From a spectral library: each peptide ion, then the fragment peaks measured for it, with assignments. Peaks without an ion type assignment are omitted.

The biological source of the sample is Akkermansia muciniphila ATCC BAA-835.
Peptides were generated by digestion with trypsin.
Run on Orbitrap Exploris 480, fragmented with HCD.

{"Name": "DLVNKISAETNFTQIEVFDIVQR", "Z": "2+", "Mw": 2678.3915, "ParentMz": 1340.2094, "mzs": [175.119, 201.123, 214.120, 229.118, 243.145, 303.177, 328.186, 342.214, 356.232, 402.246, 442.229, 515.330, 552.312, 553.301, 570.323, 630.356, 655.413, 665.398, 666.386, 683.409, 752.424, 753.420, 770.438, 777.426, 823.463, 841.481, 876.492, 952.522, 953.490, 970.518, 1005.536, 1053.565, 1071.564, 1118.619, 1167.601, 1168.590, 1176.620, 1185.615, 1217.619, 1226.142, 1226.654, 1246.677, 1282.693, 1283.198, 1315.663, 1331.212, 1331.701, 1347.727, 1494.798, 1561.791, 1562.787, 1608.847, 1609.838, 1674.888, 1838.932, 1902.985, 1997.009, 2110.109, 2111.106, 2165.077], "intensities": [23, 10, 7, 26, 46, 16, 23, 12, 3, 22, 21, 51, 6, 18, 23, 26, 9, 23, 17, 100, 4, 6, 26, 42, 9, 14, 29, 4, 4, 17, 43, 3, 5, 21, 4, 9, 18, 8, 5, 5, 14, 19, 8, 21, 4, 15, 69, 34, 15, 4, 4, 15, 17, 3, 15, 3, 34, 9, 14, 4], "annotation": ["y1", "a2", "internal VN", "b2", "internal NK", "y2", "b3", "internal VNK", "internal NKI", "y3", "b4", "y4", "b5-H2O", "b5-NH3", "b5", "y5", "a6", "b6-H2O", "b6-NH3", "b6", "b7-H2O", "b7-NH3", "b7", "y6", "b8-H2O", "b8", "y7", "b9-H2O", "b9-NH3", "b9", "y8", "b10-H2O", "b10", "y9", "b11-H2O", "b11-NH3", "y20²⁺", "b11", "y21-NH3²⁺", "y21²⁺", "y21²⁺ iso1", "y10", "y22²⁺", "y22²⁺ iso1", "b12-NH3", "precursor-H2O²⁺", "precursor-NH3²⁺", "y11", "y12", "b14", "b14 iso1", "y13", "y13 iso1", "b15", "y15", "b17", "y17", "y18", "y18 iso1", "b19"]}
How sure: 99%

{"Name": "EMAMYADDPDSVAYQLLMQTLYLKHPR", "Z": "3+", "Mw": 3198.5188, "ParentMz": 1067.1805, "mzs": [104.053, 136.075, 175.091, 175.119, 203.085, 207.113, 233.096, 235.109, 243.080, 261.090, 267.117, 272.172, 295.112, 314.117, 332.127, 334.126, 350.135, 366.150, 409.231, 435.173, 445.157, 463.167, 465.162, 537.325, 598.237, 608.221, 626.231, 650.413, 813.472, 902.513, 926.563, 938.019, 1027.608, 1031.068, 1128.612, 1137.112, 1155.671, 1194.627, 1243.628, 1252.143, 1286.697, 1287.672, 1369.196, 1399.785, 1434.718, 1470.218, 1512.857, 1640.933, 1803.992, 1875.047], "intensities": [9, 30, 7, 9, 10, 6, 28, 8, 10, 37, 13, 46, 8, 44, 97, 8, 7, 14, 50, 9, 18, 17, 15, 15, 6, 8, 7, 14, 20, 10, 10, 16, 18, 16, 10, 100, 20, 31, 6, 45, 27, 72, 45, 21, 14, 8, 14, 9, 6, 11], "annotation": ["M immonium", "Y immonium", "internal MA-CO", "y1", "internal MA", "internal YA-CO", "a2", "internal YA", "b2-H2O", "b2", "internal MY-CO", "y2", "internal MY", "b3-H2O", "b3", "internal MAM", "internal YAD", "internal AMY", "y3", "a4", "b4-H2O", "b4", "internal YADD", "y4", "a5", "b5-H2O", "b5", "y5", "y6", "y14²⁺", "y7", "y15²⁺", "y8", "y17²⁺", "y19-NH3²⁺", "y19²⁺", "y9", "y20²⁺", "y21-NH3²⁺", "y21²⁺", "y10", "y22²⁺", "y23²⁺", "y11", "y24²⁺", "y25²⁺", "y12", "y13", "y14", "y15"]}
How sure: 99%

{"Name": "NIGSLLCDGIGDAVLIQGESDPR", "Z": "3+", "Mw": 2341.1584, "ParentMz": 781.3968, "mzs": [101.071, 102.055, 175.119, 183.114, 199.181, 200.139, 201.124, 227.177, 228.134, 242.151, 272.172, 299.173, 354.179, 467.260, 474.231, 485.272, 581.331, 598.357, 603.277, 660.294, 701.375, 770.352, 771.337, 788.354, 816.408, 873.424, 901.435, 958.509, 986.504, 1014.525, 1113.602, 1158.558, 1212.568, 1229.578, 1310.664, 1311.639, 1328.658, 1356.690, 1441.728], "intensities": [7, 7, 6, 4, 9, 22, 5, 4, 13, 6, 100, 5, 3, 4, 4, 3, 3, 5, 4, 37, 4, 4, 6, 34, 4, 7, 27, 3, 4, 21, 5, 8, 3, 10, 3, 4, 8, 4, 3], "annotation": ["Q immonium", "E immonium", "y1", "internal SL-H2O", "internal LL-CO", "a2", "internal SL", "internal LL", "b2", "internal IQ", "y2", "internal IQG", "b4-H2O", "b5-H2O", "y4", "b5", "b6-NH3", "b6", "y5", "y6", "b7", "y7-H2O", "y7-NH3", "y7", "b8", "b9", "y8", "a10", "b10", "y9", "y10", "b12", "b13-NH3", "b13", "b14-H2O", "b14-NH3", "b14", "y13", "b15"]}
How sure: 99%

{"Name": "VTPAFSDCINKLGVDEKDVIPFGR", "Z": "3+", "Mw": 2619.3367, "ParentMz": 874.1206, "mzs": [120.081, 141.102, 169.097, 173.128, 175.119, 199.107, 201.123, 228.135, 243.146, 270.146, 280.165, 316.166, 369.213, 403.197, 417.214, 459.234, 466.272, 476.262, 518.225, 521.785, 530.793, 588.306, 589.346, 621.234, 666.349, 688.415, 722.893, 775.065, 786.944, 787.439, 803.444, 807.419, 841.103, 843.964, 868.448, 900.505, 931.534, 952.007, 1001.010, 1009.523, 1044.030, 1053.045, 1060.586, 1117.568, 1118.068, 1126.579, 1162.094, 1175.597, 1201.608, 1210.621, 1274.680, 1331.693, 1444.775], "intensities": [5, 14, 24, 19, 4, 2, 16, 1, 2, 3, 3, 8, 3, 3, 2, 2, 3, 30, 5, 2, 7, 2, 9, 2, 4, 11, 4, 7, 2, 3, 17, 100, 11, 7, 6, 2, 5, 11, 2, 10, 2, 28, 7, 2, 4, 32, 14, 9, 2, 34, 2, 12, 5], "annotation": ["F immonium", "internal PA-CO", "internal PA", "a2", "y1", "internal TP", "b2", "internal IN", "internal NK", "internal TPA", "b3-H2O", "internal PAF", "b4", "internal PAFS", "internal TPAF", "y4-NH3", "y8²⁺", "y4", "internal PAFSD", "y9-H2O²⁺", "y9²⁺", "y10²⁺", "y5", "internal PAFSDC", "y12²⁺", "y6", "y13²⁺", "y21³⁺", "y14²⁺", "y14²⁺ iso1", "y7", "y22³⁺", "y23³⁺", "y15²⁺", "precursor-NH3³⁺", "y16²⁺", "y8", "y17²⁺", "y18-NH3²⁺", "y18²⁺", "y19-H2O²⁺", "y19²⁺", "y9", "y20-H2O²⁺", "y20-NH3²⁺", "y20²⁺", "y21²⁺", "y10", "y22-H2O²⁺", "y22²⁺", "y11", "y12", "y13"]}
How sure: 99%